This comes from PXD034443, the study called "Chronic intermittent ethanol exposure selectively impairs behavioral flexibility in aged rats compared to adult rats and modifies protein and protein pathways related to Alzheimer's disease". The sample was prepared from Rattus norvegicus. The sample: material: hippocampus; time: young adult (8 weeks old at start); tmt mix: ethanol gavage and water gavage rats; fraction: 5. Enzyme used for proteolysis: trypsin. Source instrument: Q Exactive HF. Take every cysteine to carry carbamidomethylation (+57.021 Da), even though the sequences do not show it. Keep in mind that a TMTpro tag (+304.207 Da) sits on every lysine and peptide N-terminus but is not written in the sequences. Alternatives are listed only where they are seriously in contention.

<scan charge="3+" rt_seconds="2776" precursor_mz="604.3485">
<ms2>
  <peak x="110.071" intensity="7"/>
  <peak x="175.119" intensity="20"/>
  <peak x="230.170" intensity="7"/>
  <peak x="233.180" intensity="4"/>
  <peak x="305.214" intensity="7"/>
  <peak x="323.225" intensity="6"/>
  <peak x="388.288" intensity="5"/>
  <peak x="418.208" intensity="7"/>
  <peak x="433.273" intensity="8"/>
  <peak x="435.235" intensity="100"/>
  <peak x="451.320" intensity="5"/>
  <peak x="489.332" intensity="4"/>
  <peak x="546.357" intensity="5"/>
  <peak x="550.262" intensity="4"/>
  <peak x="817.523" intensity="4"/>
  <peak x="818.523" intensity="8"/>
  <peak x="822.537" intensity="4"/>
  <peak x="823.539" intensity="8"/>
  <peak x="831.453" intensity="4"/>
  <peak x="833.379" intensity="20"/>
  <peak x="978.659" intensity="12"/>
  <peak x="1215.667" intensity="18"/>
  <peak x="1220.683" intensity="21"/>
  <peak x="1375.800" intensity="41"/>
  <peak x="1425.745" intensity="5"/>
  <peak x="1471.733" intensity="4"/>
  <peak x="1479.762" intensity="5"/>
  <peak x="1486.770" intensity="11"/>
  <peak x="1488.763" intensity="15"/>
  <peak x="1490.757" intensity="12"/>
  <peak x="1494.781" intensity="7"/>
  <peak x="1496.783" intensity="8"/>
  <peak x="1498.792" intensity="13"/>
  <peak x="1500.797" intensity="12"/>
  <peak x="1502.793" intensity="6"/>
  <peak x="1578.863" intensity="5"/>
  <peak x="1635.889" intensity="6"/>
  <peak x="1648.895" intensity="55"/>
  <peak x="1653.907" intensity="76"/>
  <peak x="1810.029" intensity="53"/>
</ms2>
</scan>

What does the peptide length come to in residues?
10 residues long.

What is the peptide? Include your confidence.
1. QLKPGEDPYR, 99%

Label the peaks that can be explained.
175.119	y1
435.235	y3
550.262	y4
833.379	y7
433.273	b1
546.357	b2
978.659	b3
418.208	y3-NH3
305.214	cleaved tag

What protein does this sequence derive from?
Polypeptide N-acetylgalactosaminyltransferase (Galnt16, F1LQN1), residues 78 to 87.